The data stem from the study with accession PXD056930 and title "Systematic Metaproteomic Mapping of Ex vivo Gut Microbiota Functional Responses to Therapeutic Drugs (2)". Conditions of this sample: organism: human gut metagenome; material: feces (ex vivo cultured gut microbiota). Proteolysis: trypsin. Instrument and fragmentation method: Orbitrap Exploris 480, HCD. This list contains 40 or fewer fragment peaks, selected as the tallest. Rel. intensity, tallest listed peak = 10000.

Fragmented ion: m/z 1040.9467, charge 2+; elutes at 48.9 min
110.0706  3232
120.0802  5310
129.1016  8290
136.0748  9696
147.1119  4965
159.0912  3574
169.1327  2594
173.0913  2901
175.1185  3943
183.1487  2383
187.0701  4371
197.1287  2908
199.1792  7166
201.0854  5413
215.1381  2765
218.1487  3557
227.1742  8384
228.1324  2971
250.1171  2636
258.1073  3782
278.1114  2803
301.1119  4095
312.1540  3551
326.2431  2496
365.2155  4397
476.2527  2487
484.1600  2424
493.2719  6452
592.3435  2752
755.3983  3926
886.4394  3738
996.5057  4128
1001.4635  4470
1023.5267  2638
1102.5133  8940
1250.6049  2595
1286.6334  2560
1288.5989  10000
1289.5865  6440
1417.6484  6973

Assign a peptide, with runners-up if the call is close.
AEGENYEWTDMYVQFAK
Conf.: 0.99

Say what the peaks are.
147.1119 y1+; 218.1487 y2+; 365.2155 y3+; 493.2719 y4+; 592.3435 y5+; 755.3983 y6+; 886.4394 y7+; 1001.4635 y8+; 1102.5133 y9+; 1288.5989 y10+; 1417.6484 y11+; 201.0854 b2+; 258.1073 b3+; 129.1016 y1-H2O+; 476.2527 y4-NH3+; 484.1600 b5-NH3+; 173.0913 a2+; 187.0701 int. EG; 228.1324 int. VQ; 250.1171 int. NY-CO; 278.1114 int. NY; 301.1119 int. GEN; 120.0802 immonium F; 136.0748 immonium Y; 159.0912 immonium W

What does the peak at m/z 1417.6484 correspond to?
mz=1417.6484; ion=y11+; description=the last 11 residues (EWTDMYVQFAK), charge 1+